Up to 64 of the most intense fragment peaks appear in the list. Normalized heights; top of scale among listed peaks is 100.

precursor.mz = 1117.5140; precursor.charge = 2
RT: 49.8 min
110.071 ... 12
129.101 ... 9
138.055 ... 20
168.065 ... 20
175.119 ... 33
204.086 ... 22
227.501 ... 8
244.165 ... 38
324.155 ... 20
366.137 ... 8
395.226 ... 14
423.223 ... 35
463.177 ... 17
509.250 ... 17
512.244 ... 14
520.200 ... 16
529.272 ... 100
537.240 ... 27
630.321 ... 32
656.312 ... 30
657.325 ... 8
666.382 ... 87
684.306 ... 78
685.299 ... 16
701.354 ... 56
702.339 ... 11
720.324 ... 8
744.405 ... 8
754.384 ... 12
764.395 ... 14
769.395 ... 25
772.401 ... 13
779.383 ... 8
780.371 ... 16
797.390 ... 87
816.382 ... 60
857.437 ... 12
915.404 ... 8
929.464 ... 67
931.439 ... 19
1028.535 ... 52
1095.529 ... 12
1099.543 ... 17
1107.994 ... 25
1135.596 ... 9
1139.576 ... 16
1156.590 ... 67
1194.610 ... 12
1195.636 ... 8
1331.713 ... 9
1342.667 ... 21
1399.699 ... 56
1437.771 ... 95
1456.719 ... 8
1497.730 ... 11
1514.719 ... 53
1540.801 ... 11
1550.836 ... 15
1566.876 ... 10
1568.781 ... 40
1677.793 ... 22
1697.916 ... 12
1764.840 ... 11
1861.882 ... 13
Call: SDLGPSYN[Deamidated]GWQVLDATPQER (prob. 0.99)
PTMs: deamidation on N8 | Monoisotopic mass: 2233.0287 Da | Intensity explained: 42% | Backbone bonds with an ion: 14 of 19 | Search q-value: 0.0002 | Protein: Protein-glutamine gamma-glutamyltransferase E (TGM3, A6QP57) | Residues: 340-359
Assignments: 175.119 y1 | 512.244 y4-NH3 | 520.200 int(PSYN[Deamidated]G) | 529.272 y4 | 630.321 y5 | 701.354 y6 | 720.324 b7 | 816.382 y7 | 929.464 y8 | 931.439 y16++ | 1028.535 y9 | 1139.576 y10-NH3 | 1156.590 y10 | 1342.667 y11 | 1399.699 y12 | 1514.719 y13 | 1677.793 y14 | 1764.840 y15 | 1861.882 y16

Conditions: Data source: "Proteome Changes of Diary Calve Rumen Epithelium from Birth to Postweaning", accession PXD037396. Material from Bos taurus was analysed. Digestion of the proteins employed trypsin. Spectra were recorded on Q Exactive HF using HCD fragmentation.